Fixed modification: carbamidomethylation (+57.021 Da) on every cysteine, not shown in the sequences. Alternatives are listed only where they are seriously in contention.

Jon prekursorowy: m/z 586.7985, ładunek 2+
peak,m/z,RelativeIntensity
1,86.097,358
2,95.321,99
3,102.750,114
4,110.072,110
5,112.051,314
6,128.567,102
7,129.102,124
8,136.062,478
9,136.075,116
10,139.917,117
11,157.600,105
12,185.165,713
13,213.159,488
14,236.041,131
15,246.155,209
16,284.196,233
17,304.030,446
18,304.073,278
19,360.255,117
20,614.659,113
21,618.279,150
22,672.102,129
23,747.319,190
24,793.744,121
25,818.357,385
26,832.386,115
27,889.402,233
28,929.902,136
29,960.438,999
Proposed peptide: LVAAAEQEDAR
Conf.: 99%
Theoretical neutral mass: 1171.5833 Da; Precursor mass error: -0.7 ppm; Bonds covered: 6 of 10; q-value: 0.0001; Source protein: Pantoate--beta-alanine ligase (TGME49_265870, S8EZ77); Position in protein: 603-613
Peak identities:
mz,ion
960.438,y9
185.165,a2
213.159,b2
818.357,y7
86.097,immonium L/I
889.402,y8
284.196,b3
246.155,y2
747.319,y6
618.279,y5

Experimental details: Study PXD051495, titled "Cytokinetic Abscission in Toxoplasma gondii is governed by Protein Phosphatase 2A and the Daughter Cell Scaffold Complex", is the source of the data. Derived from Toxoplasma gondii. Protein digestion was performed with trypsin. Spectra were acquired on Q Exactive HF.